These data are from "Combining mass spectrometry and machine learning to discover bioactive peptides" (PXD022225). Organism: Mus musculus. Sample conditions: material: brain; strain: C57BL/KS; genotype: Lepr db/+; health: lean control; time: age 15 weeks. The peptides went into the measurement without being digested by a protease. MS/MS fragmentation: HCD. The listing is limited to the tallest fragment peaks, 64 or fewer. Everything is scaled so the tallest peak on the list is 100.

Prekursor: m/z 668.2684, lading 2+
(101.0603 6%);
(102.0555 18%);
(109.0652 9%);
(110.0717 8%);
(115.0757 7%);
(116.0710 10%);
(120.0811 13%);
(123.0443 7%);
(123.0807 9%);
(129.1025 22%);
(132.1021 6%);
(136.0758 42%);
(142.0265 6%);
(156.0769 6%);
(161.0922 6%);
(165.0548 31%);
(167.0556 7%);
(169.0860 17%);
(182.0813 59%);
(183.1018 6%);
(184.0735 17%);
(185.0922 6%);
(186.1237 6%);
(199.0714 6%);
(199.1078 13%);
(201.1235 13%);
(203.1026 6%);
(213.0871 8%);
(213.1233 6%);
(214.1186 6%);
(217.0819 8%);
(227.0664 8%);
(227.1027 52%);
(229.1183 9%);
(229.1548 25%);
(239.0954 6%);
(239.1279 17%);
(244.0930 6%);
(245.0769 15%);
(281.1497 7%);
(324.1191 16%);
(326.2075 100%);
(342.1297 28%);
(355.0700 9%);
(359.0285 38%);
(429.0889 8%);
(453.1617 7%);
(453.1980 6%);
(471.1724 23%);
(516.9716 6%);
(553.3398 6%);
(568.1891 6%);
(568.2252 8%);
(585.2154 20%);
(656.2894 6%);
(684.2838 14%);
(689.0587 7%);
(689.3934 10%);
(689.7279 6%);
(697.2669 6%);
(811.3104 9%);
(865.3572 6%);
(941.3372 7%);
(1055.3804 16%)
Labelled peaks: 182.0813: y1 +Y, 281.1497: y2 +V, 865.3572: y7, 245.0769: b2 +ED, 342.1297: b3 +P, 471.1724: b4 +E, 568.2252: b5 +P, 697.2669: b6 +E, 941.3372: b8 +DE, 1055.3804: b9 +N, 227.0664: b2-18, 324.1191: b3-18, 453.1617: b4-18, 102.0555: a1, 217.0819: a2, 453.1980: int PEPE, 585.2154: int PEDEN, 684.2838: int PEDENV, 136.0758: imm(Y)
First choice: EDPEPEDENVY [0.99]
Modifications: none | Chemical formula: C56H78N12O26 | Calculated monoisotopic mass: 1334.5150 Da | Precursor error: +5.4 ppm | Share of listed intensity explained: 35% | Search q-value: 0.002 | Neutral mass: 1334.522 Da | Order not fixed by the main ion series: E1-D2, D7-E8